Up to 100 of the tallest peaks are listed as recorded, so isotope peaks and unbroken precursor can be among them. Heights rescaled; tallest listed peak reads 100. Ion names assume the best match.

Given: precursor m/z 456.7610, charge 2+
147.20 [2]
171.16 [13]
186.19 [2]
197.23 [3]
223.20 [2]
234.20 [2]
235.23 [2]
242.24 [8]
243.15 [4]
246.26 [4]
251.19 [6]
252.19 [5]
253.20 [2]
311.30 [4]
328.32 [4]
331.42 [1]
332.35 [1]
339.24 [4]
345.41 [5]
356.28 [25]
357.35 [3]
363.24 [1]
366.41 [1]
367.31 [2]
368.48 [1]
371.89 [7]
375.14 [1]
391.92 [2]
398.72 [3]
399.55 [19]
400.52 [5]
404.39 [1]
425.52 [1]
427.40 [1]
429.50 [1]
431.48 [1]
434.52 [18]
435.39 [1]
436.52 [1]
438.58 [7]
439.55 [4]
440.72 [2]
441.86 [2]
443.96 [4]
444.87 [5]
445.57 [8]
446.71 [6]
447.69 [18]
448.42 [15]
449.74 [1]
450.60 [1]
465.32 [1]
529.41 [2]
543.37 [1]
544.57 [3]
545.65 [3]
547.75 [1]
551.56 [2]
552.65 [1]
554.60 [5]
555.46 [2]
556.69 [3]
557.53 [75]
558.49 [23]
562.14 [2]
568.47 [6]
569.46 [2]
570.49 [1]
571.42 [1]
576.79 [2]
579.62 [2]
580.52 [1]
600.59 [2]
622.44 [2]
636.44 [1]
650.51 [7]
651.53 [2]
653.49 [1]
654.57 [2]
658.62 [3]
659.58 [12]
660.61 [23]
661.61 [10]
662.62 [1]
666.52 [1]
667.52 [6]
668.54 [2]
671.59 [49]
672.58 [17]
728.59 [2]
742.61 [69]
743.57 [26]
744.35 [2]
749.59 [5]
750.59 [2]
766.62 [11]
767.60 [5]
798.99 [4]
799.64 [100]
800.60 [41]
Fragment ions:
- y1, 147.20
- y2, 246.26
- y3, 345.41
- y5, 557.53
- y6, 671.59
- y7, 742.61
- y7^2, 371.89
- y8, 799.64
- b2, 171.16
- b3, 242.24
- b4, 356.28
- b6, 568.47
- b7, 667.52
- b8, 766.62
- b7-NH3, 650.51
- b8-NH3, 749.59
- precursor-H2O^2, 447.69
- b4 iso1, 357.35
- y5 iso1, 558.49
- b6 iso1, 569.46
- b7-NH3 iso1, 651.53
- b7 iso1, 668.54
- y6 iso1, 672.58
- y7 iso1, 743.57
- b8-NH3 iso1, 750.59
- b8 iso1, 767.60
- y8 iso1, 800.60
Putative peptide: IGANPDVVK
Confidence in the match: near certain, 99%
Mods: none
Elemental formula: C40H69N11O13
Precursor error: -0.2 ppm
Protein: Peptidase M16C associated domain-containing protein (SELMODRAFT_419272, D8S8E0)
Measured neutral mass: 911.507 Da

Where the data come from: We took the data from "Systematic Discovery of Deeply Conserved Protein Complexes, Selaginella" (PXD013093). organism=Selaginella moellendorffii. Recorded for this sample: run type: fraction series; material: green tissue; extract: native protein extract, size exclusion chromatography; fraction: SEC fraction 20. The sample was digested using trypsin. Note that the instrument was Orbitrap Fusion Lumos. Expect fragment mass errors of up to 0.5 m/z.